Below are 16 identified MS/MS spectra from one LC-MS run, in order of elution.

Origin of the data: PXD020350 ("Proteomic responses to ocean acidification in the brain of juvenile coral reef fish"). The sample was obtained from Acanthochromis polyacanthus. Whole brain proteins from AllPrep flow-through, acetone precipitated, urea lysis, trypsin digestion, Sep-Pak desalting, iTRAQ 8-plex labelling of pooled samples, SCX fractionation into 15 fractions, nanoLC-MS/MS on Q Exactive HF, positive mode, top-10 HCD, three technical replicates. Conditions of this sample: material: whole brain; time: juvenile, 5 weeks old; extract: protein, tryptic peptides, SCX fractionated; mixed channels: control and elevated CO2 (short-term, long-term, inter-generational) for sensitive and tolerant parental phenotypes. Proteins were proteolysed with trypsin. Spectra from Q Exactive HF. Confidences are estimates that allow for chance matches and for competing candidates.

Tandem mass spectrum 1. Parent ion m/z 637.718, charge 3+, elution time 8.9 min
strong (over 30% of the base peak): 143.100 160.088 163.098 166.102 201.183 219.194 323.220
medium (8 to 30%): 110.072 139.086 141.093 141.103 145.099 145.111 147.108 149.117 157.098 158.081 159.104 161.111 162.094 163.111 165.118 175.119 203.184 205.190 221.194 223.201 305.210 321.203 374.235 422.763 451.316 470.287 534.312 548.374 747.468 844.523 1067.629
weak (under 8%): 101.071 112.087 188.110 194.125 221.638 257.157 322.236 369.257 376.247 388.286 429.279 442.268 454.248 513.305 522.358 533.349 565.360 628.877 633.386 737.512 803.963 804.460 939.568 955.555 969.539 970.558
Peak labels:
101.07 imm(Q)
305.21 cleaved tag
369.26 b1++
374.24 y4++
422.76 y5++
451.32 y1
470.29 b3++
522.36 y2
534.31 b4++
633.39 y3-NH3
737.51 b1
747.47 y4
844.52 y5
939.57 b3
955.56 y6-NH3
1067.63 b4
Sequence: [iTRAQ8plex]-K[iTRAQ8plex]SDQPPQAK[iTRAQ8plex]
Est. probability: 90%
Not ruled out: none in contention
Explained intensity: 15%; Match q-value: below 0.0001; Protein match: Heat shock protein 4b (A0A3Q1GC59)

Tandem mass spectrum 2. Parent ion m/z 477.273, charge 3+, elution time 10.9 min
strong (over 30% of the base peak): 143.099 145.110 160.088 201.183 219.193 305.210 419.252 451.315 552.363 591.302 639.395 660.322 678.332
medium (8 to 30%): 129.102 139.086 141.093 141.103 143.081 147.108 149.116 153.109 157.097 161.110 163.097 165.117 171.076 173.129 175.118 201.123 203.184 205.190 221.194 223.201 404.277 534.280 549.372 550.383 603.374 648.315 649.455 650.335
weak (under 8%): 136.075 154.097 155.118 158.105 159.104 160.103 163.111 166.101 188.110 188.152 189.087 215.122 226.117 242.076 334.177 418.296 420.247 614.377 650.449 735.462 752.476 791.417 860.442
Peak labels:
305.21 cleaved tag
419.25 b1
451.32 y1
534.28 b2
552.36 y2
591.30 b3
639.40 y3
650.34 a4
660.32 b4-H2O
678.33 b4
752.48 y4
791.42 b5
860.44 b6-H2O
Sequence: [iTRAQ8plex]-NDGSLSTK[iTRAQ8plex]
Est. probability: 99%
Not ruled out: none in contention
Explained intensity: 39%; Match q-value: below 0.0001; Protein match: Fascin (A0A3Q1GQQ5)

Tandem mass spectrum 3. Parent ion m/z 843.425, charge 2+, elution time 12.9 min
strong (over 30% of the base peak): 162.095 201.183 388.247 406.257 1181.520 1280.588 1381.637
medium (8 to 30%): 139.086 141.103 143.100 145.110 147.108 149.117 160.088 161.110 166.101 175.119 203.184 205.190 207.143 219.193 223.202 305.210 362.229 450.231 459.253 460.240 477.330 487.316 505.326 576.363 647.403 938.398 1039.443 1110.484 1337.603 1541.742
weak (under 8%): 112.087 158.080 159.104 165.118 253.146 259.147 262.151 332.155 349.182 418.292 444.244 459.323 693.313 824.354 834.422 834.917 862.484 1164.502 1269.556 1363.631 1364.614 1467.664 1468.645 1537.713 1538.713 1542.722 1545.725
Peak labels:
112.09 imm(R-NH3)
175.12 y1
262.15 y2
305.21 cleaved tag
332.16 y3-NH3
349.18 y3
406.26 b1
450.23 y4
477.33 a2
487.32 b2-H2O
505.33 b2
576.36 b3
647.40 b4
693.31 y6
824.35 y7
834.42 precursor-H2O++
834.92 precursor-NH3++
862.48 b6
938.40 y8
1039.44 y9
1110.48 y10
1164.50 y11-NH3
1181.52 y11
1280.59 y12
Sequence: [iTRAQ8plex]-TVAATNMNETSSR
Est. probability: 99%
Not ruled out: none in contention
Explained intensity: 36%; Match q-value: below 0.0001

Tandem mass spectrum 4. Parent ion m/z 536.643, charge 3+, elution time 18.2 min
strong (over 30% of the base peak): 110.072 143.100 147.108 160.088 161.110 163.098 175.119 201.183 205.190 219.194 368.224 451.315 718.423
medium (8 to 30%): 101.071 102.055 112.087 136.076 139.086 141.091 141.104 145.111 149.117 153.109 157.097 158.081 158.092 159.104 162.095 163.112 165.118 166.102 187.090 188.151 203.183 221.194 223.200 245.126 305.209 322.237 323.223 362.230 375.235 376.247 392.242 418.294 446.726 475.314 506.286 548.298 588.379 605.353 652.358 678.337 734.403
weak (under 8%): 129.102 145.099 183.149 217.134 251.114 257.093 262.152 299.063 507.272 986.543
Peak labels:
102.06 imm(E)
112.09 imm(R-NH3)
158.09 y1-NH3
175.12 y1
245.13 y2-NH3
262.15 y2
375.24 y3
392.24 b1
506.29 b3
605.35 b4
718.42 y6
734.40 b5
986.54 y8-NH3
Sequence: [iTRAQ8plex]-SGGVERPFVLSR
Est. probability: 90%
Not ruled out: none in contention
Explained intensity: 16%; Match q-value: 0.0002

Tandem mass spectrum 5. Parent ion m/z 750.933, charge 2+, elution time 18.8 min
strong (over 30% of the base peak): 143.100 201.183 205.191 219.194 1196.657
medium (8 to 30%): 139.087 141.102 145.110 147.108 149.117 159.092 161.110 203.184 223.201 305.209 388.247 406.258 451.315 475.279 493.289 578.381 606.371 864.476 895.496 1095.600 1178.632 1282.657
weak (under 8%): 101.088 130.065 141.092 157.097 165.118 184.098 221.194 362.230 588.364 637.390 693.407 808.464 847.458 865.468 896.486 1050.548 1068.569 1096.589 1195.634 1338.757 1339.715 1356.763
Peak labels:
159.09 imm(W)
305.21 cleaved tag
406.26 b1
451.32 y1
475.28 b2-H2O
493.29 b2
578.38 a3
588.36 b3-H2O
606.37 b3
637.39 y2
693.41 b4
808.46 y4
864.48 b6
895.50 y5
1050.55 b7
1095.60 y7
Sequence: [iTRAQ8plex]-TSISGNWK[iTRAQ8plex]
Est. probability: 99%
Not ruled out: none in contention
Explained intensity: 28%; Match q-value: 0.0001

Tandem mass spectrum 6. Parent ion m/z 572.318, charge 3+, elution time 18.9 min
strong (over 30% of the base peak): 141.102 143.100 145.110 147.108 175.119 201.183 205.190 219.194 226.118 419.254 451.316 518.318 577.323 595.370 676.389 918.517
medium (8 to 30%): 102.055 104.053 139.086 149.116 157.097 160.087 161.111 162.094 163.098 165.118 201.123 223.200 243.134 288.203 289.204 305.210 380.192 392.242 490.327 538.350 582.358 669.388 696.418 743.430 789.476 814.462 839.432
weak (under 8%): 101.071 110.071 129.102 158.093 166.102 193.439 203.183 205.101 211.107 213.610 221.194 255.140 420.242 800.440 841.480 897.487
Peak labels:
101.07 imm(Q)
104.05 imm(M)
305.21 cleaved tag
419.25 b1
451.32 y1
490.33 a2
518.32 b2
582.36 y2
669.39 y3
743.43 b4
800.44 y4
814.46 b5
Sequence: [iTRAQ8plex]-NVPQATMSMK[iTRAQ8plex]
Est. probability: 99%
Not ruled out: none in contention
Explained intensity: 28%; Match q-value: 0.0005; Protein match: D-3-phosphoglycerate dehydrogenase (A0A3Q1EEK0)

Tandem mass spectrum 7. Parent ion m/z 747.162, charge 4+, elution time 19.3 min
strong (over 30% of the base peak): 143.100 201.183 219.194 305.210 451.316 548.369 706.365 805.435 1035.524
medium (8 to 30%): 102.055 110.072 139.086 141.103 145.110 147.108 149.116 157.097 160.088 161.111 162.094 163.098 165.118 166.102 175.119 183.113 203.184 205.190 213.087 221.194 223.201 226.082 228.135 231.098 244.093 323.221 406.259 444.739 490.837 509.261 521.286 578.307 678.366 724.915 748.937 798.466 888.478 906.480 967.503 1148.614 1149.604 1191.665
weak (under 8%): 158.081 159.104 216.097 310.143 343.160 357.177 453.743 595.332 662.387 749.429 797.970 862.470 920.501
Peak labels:
102.06 imm(E)
305.21 cleaved tag
343.16 NEV internal
357.18 ELN internal
406.26 b1
451.32 y1
490.84 y3++
521.29 b2
548.37 y2
578.31 b3
662.39 y6++
678.37 a4
706.37 b4
797.97 y9++
798.47 y9++ 13C
805.44 b5
888.48 b6-H2O
906.48 b6
1035.52 b7
1148.61 b8
Sequence: [iTRAQ8plex]-TDGQVTELNEVATNNDK[iTRAQ8plex]PK[iTRAQ8plex]
Est. probability: 99%
Not ruled out: none in contention
Explained intensity: 38%; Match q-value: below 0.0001; Protein match: Transporter (A0A3Q1GGB9)

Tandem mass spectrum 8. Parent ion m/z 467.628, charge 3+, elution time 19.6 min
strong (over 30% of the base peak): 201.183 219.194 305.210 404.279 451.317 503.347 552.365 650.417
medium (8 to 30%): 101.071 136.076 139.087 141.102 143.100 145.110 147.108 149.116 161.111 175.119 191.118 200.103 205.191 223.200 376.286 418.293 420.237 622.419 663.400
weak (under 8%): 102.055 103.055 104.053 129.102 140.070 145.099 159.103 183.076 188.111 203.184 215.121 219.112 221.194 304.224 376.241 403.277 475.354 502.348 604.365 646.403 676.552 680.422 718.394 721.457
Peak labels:
101.07 imm(Q)
191.12 FA-CO internal
200.10 AQ internal
219.11 FA internal
305.21 cleaved tag
376.29 a1
404.28 b1
451.32 y1
475.35 a2
503.35 b2
552.37 y2
622.42 a3
650.42 b3
663.40 y3-NH3
680.42 y3
721.46 b4
Sequence: [iTRAQ8plex]-VVFAQTK[iTRAQ8plex]
Est. probability: 99%
Not ruled out: none in contention
Explained intensity: 52%; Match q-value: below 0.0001; Protein match: Triosephosphate isomerase (A0A3Q1F0Y5)

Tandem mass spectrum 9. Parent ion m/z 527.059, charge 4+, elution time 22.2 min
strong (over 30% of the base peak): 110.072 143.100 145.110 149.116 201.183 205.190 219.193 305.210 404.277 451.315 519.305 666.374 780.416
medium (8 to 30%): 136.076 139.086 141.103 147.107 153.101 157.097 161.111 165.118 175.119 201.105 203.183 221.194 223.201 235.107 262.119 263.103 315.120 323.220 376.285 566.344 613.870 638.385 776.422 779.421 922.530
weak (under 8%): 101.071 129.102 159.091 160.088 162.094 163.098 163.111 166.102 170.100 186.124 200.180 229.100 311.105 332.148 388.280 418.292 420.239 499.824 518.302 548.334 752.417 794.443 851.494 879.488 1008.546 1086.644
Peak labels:
305.21 cleaved tag
376.29 a1
404.28 b1
451.32 y1
499.82 y3++
519.31 b2
548.33 y2-H2O
566.34 y2
613.87 y5++
638.39 a3
666.37 b3
752.42 a4
776.42 PMK[iTRAQ8plex]D internal
780.42 b4
851.49 a5
879.49 b5
Sequence: [iTRAQ8plex]-VDFNVPMK[iTRAQ8plex]DK[iTRAQ8plex]
Est. probability: 99%
Not ruled out: none in contention
Explained intensity: 36%; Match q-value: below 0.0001; Protein match: Phosphoglycerate kinase (A0A3Q1EC87)

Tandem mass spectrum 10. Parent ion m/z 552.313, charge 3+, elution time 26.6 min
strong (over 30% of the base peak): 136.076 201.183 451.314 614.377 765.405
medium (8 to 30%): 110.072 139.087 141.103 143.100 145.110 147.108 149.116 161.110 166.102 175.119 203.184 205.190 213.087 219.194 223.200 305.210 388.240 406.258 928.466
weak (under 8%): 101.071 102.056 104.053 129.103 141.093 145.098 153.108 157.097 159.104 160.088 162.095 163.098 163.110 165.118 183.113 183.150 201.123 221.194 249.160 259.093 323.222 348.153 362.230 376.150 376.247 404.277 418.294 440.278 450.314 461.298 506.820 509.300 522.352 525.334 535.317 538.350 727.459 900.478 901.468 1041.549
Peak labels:
136.08 imm(Y)
305.21 cleaved tag
376.15 PDY internal
406.26 b1
451.31 y1
525.33 a2
535.32 b2-H2O
614.38 y2
727.46 y3
765.41 b4
928.47 b5
1041.55 b6
Sequence: [iTRAQ8plex]-TFPDYLYK[iTRAQ8plex]
Est. probability: 99%
Not ruled out: none in contention
Explained intensity: 43%; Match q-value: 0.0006

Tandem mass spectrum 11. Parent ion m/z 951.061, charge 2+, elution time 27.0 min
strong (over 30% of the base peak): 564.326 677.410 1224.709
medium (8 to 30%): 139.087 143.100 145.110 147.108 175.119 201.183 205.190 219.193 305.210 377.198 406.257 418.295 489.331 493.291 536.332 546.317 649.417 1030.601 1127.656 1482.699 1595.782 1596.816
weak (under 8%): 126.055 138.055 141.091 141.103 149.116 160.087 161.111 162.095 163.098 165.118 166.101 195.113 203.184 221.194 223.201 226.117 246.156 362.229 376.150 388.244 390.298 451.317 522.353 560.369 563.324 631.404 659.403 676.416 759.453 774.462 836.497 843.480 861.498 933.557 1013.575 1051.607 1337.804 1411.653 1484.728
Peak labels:
175.12 y1
195.11 PP internal
305.21 cleaved tag
406.26 b1
493.29 b2
536.33 a3
546.32 b3-H2O
564.33 b3
649.42 a4
659.40 b4-H2O
677.41 b4
774.46 b5
836.50 y8
933.56 y9
1013.58 y10-NH3
1030.60 y10
1127.66 y11
1224.71 y12
1337.80 y13
Sequence: [iTRAQ8plex]-TSAIPPPPPPPSALVR
Est. probability: 99%
Not ruled out: none in contention
Explained intensity: 54%; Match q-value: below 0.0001; Protein match: RNA binding motif protein 4.3 (A0A3Q1EED2)

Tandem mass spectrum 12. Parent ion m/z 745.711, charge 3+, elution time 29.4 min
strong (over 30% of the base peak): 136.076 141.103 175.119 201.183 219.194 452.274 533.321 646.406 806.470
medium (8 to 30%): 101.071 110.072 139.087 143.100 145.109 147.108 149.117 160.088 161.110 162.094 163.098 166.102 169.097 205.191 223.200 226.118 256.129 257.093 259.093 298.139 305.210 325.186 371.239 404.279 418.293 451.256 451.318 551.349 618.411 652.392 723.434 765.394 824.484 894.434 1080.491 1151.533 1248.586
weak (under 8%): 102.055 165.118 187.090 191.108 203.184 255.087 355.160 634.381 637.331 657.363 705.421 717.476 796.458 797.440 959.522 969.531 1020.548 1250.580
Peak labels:
101.07 imm(Q)
102.06 imm(E)
136.08 imm(Y)
175.12 y1
226.12 PAG internal
355.16 PAGE internal
452.27 b1
551.35 b2
634.38 b3-H2O
637.33 y5
652.39 b3
705.42 b4-H2O
723.43 b4
765.39 y6
806.47 b5-H2O
824.48 b5
894.43 y7
969.53 b6-H2O
1080.49 y9
1151.53 y10
1248.59 y11
Sequence: [iTRAQ8plex]-FVTATYPAGEEQADYLR
Est. probability: 99%
Not ruled out: none in contention
Explained intensity: 41%; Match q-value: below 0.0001; Protein match: Programmed cell death 6-interacting protein (A0A3Q1FN14)

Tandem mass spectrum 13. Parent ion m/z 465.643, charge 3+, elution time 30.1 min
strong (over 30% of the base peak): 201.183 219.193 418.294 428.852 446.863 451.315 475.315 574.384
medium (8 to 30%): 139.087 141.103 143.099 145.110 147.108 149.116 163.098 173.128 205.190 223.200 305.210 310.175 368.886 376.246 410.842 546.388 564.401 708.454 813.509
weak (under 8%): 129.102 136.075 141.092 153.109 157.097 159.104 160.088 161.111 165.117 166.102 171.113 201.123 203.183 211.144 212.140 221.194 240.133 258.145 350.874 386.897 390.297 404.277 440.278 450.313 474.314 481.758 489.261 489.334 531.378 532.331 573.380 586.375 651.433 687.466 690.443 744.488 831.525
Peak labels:
240.13 LGS-H2O internal
258.15 LGS internal
305.21 cleaved tag
390.30 a1
418.29 b1
451.32 y1
475.32 b2
546.39 a3
564.40 y2
574.38 b3
651.43 y3
687.47 b4
690.44 y4-H2O
708.45 y4
744.49 b5
813.51 b6-H2O
831.53 b6
Sequence: [iTRAQ8plex]-LGVLGSLK[iTRAQ8plex]
Est. probability: 99%
Not ruled out: none in contention
Explained intensity: 40%; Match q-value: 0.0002

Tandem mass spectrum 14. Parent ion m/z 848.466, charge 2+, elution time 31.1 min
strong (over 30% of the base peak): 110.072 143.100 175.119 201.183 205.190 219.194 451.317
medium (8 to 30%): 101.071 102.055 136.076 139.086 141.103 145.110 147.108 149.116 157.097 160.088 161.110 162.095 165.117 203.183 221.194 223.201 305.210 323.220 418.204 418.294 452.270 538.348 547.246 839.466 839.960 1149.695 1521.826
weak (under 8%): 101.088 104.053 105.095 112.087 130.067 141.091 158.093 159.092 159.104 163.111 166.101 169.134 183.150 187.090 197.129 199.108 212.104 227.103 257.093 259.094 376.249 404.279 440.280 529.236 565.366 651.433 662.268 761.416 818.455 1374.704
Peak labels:
102.06 imm(E)
112.09 imm(R-NH3)
158.09 y1-NH3
175.12 y1
418.20 y4
529.24 y5-H2O
547.25 y5
565.37 b2
662.27 y6
761.42 b11++
839.47 precursor-H2O++
839.96 precursor-NH3++
1149.70 b7
1521.83 b11
Sequence: [iTRAQ8plex]-FLSLLRDEGADR
Est. probability: 90%
Not ruled out: none in contention
Explained intensity: 22%; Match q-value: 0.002

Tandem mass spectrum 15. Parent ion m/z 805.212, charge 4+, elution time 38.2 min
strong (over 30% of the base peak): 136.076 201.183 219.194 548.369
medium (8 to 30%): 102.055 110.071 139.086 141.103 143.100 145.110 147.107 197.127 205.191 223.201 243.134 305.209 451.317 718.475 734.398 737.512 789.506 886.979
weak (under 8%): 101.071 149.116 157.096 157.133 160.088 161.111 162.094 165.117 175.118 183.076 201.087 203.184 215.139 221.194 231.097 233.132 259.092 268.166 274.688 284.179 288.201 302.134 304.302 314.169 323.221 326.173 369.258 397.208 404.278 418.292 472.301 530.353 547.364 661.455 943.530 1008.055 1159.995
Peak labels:
101.07 imm(Q)
102.06 imm(E)
136.08 imm(Y)
183.08 EA-H2O internal
197.13 LT-H2O internal
201.09 EA internal
215.14 LT internal
231.10 TE internal
243.13 IE internal
268.17 GLP internal
274.69 y2++
302.13 TEA internal
305.21 cleaved tag
314.17 IEA internal
369.26 b1++
451.32 y1
548.37 y2
661.46 y3
718.48 y4
737.51 b1
789.51 y5
886.98 b10++
943.53 b11++
1008.06 b12++
Sequence: [iTRAQ8plex]-K[iTRAQ8plex]PNVDYVQGYIEALTEAGLPK[iTRAQ8plex]
Est. probability: 90%
Not ruled out: none in contention
Explained intensity: 54%; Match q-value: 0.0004; Protein match: Arsenite methyltransferase (A0A3Q1GGK5)

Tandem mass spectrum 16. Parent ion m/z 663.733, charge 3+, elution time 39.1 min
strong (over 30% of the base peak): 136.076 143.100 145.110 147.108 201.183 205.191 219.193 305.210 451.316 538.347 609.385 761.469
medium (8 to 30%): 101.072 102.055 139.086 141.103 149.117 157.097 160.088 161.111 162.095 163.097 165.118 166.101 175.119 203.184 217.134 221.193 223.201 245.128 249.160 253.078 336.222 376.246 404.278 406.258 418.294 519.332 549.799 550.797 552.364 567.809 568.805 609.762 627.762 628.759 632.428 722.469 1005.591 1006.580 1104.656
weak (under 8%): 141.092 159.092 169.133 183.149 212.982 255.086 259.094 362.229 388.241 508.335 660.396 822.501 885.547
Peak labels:
102.06 imm(E)
136.08 imm(Y)
305.21 cleaved tag
406.26 b1
451.32 y1
538.35 y2
609.39 y3
632.43 b3
722.47 y4
761.47 b4
1005.59 b6
1104.66 b7
Sequence: [iTRAQ8plex]-TLIEPFVYLASK[iTRAQ8plex]
Est. probability: 99%
Not ruled out: none in contention
Explained intensity: 34%; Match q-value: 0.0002; Protein match: NF-kappa-B inhibitor-interacting Ras-like protein 2 (A0A3Q1FM21)